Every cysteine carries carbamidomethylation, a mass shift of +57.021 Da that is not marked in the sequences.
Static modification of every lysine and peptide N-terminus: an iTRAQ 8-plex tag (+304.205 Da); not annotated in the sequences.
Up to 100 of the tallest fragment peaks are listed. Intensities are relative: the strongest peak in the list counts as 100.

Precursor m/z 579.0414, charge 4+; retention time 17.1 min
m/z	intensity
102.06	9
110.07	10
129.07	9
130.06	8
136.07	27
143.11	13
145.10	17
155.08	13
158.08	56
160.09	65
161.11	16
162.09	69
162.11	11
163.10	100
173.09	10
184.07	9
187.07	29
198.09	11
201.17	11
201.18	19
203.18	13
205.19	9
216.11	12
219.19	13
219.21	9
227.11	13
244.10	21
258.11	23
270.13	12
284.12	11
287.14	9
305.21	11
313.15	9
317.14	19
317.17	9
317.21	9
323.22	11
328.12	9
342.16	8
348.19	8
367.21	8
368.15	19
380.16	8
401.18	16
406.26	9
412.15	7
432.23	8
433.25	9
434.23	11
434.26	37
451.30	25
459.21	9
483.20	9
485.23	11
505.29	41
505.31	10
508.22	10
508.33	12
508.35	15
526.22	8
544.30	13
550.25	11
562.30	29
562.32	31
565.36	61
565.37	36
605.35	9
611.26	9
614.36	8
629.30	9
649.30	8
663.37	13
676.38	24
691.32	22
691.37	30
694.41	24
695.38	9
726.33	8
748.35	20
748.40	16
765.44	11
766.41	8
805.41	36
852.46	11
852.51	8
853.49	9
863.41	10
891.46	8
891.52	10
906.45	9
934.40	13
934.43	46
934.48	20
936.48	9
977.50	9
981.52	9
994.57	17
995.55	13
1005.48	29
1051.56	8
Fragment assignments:
* 565.36 = y3
* 694.41 = y4
* 765.44 = y5
* 852.46 = y6
* 1051.56 = y9
* 434.26 = b1
* 505.29 = b2
* 562.32 = b3
* 691.37 = b4
* 805.41 = b6
* 934.43 = b7
* 1005.48 = b8
* 676.38 = y4-H2O
* 544.30 = b3-H2O
* 406.26 = a1
* 258.11 = int AGE
Interpretation: EAGEGGEAEGAAGASAEGGK
Match confidence: 99%
Modifications: only the fixed ones | Theoretical neutral mass: 2312.1342 Da | Precursor error: +1.0 ppm | Explained intensity: 25% | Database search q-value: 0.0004 | Source protein: Myristoylated alanine-rich C-kinase substrate (MARCKS, A0ABI7XDR7) | Location: 195-214 | Organism: Felis catus

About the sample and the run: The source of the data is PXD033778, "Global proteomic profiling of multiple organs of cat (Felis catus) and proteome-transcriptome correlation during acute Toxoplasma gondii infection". Species: Felis catus. Experimental condition: time: 7 days post-infection. Digest: trypsin. The experiment used TripleTOF 5600 as its mass spectrometer.